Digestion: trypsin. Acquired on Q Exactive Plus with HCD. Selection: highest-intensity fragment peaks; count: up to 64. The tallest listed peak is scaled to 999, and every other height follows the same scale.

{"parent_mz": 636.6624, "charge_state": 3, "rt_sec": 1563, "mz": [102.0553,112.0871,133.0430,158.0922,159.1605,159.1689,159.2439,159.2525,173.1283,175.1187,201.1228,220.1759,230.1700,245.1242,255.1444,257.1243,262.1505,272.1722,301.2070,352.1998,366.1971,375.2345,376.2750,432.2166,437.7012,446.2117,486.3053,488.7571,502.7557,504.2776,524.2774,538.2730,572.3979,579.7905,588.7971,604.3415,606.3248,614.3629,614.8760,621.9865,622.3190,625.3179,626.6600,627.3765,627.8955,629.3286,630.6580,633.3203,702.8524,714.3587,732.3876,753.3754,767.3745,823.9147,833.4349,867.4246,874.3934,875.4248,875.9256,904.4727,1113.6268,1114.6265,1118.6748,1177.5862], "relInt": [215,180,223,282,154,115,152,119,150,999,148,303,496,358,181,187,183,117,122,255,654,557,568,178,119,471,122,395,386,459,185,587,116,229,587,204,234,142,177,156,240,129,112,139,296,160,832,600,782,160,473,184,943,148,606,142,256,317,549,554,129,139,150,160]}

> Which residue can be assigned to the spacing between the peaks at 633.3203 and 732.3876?
Between the peaks lies a gap of 99.0673, matching valine (V), for which the residue mass is 99.0684.

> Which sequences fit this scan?
[+229.1629]-SREEC[+57.0215]LATVEELSR
Confidence in the match: confident

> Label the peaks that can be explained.
y1 at 175.1187; b11 2+ at 767.3745; precursor-H2O 3+ at 630.6580; b10 2+ at 702.8524; b4 2+ at 366.1971; y7 at 833.4349; y5 at 633.3203; b7 2+ at 538.2730; b8 2+ at 588.7971; y3 at 375.2345; y8 at 904.4727; whole tag at 230.1700; y6 at 732.3876; b5 2+ at 446.2117; y4 at 504.2776; b6 2+ at 502.7557; y2-NH3 at 245.1242; y1-NH3 at 158.0922; b5-NH3 at 874.3934; b8-H2O 2+ at 579.7905; immonium C(cam) at 133.0430; immonium E at 102.0553; y2 at 262.1505; immonium R-NH3 at 112.0871; y10 at 1177.5862; b4-NH3 at 714.3587; b9-H2O 2+ at 629.3286; int(TV-CO) at 173.1283; int(TV) at 201.1228; b12 2+ at 823.9147; b13 2+ at 867.4246; b5-NH3 2+ at 437.7012

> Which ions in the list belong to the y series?
y1, y2, y3, y4, y5, y6, y7, y8 and y10.

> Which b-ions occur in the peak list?
b4, b5, b6, b7, b8, b10, b11, b12 and b13.

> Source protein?
siroheme decarboxylase (DQK91_13935, A0A6P1ZFW8), residues 130 to 143.

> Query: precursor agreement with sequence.
From the calculated m/z, 636.6613, an error of +1.7 ppm follows.